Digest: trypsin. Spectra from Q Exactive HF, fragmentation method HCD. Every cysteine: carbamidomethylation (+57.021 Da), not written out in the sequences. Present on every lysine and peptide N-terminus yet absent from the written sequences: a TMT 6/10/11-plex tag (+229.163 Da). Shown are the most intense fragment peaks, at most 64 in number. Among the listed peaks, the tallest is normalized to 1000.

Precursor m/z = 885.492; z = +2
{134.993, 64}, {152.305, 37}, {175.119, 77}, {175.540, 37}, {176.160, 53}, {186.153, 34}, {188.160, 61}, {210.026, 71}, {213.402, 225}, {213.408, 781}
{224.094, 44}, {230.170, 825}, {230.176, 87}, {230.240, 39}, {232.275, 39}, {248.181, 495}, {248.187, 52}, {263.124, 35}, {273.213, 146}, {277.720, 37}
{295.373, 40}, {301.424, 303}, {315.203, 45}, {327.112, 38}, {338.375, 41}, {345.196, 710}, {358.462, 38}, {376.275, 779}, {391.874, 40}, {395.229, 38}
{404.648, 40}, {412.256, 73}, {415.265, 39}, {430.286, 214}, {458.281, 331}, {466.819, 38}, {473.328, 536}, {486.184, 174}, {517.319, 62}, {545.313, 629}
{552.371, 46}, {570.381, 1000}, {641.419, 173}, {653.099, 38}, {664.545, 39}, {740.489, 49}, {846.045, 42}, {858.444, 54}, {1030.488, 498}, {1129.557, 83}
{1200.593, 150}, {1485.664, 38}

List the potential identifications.
DLSPSEGDVAPPK
How sure: near certain, 99%

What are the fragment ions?
230.170: whole tag, 345.196: b1, 376.275: y1, 430.286: a2, 458.281: b2, 473.328: y2, 486.184: internal PSEGD, 517.319: a3, 545.313: b3, 552.371: y3-H2O, 570.381: y3, 641.419: y4, 740.489: y5, 858.444: b6, 1030.488: b8, 1129.557: b9, 1200.593: b10

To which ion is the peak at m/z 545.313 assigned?
You are looking at b3 at m/z 545.313, which corresponds to the first 3 residues (DLS), charge 1+.

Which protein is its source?
Capping protein inhibiting regulator of actin like (Cracdl, E9Q3M9), residues 610 to 622.

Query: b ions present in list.
b1, b2, b3, b6, b8, b9 and b10.